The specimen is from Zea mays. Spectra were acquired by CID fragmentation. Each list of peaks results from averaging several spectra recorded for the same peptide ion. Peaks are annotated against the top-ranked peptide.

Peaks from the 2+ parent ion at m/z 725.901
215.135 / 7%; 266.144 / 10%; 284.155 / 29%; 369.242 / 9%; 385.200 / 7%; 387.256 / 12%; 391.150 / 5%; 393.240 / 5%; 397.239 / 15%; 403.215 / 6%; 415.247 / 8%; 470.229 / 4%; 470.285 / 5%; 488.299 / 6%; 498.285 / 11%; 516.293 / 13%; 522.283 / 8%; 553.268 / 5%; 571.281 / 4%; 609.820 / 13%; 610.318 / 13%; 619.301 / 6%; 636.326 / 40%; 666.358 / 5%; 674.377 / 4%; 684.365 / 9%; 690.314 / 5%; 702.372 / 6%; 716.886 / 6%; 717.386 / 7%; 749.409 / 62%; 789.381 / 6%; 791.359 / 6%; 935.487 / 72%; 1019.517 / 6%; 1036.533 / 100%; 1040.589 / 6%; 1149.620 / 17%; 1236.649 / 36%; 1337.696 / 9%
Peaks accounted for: {"y8": 1036.533, "y7": 935.487, "y6": 749.409, "y5": 636.326, "y10": 1236.649, "b3-H2O": 284.155, "y9": 1149.620, "b4-H2O": 397.239, "b5": 516.293, "y10-NH3++": 610.318, "y10-H2O++": 609.820, "a4": 387.256, "b5-H2O": 498.285, "b6-H2O": 684.365, "y11": 1337.696, "y4": 522.283, "b4": 415.247, "b2": 215.135, "precursor-NH3++": 717.386, "y5-NH3": 619.301, "b6": 702.372, "precursor-H2O++": 716.886, "y8-NH3": 1019.517, "int. TSIT": 403.215, "a5": 488.299, "y3": 393.240, "int. NEF": 391.150, "a6": 674.377}
Best candidate: LTSITWINEFVK
Estimated probability: 99%
Explained intensity: 88% | Bond coverage: 9 of 11 | Order not fixed by the main ion series: F10-K12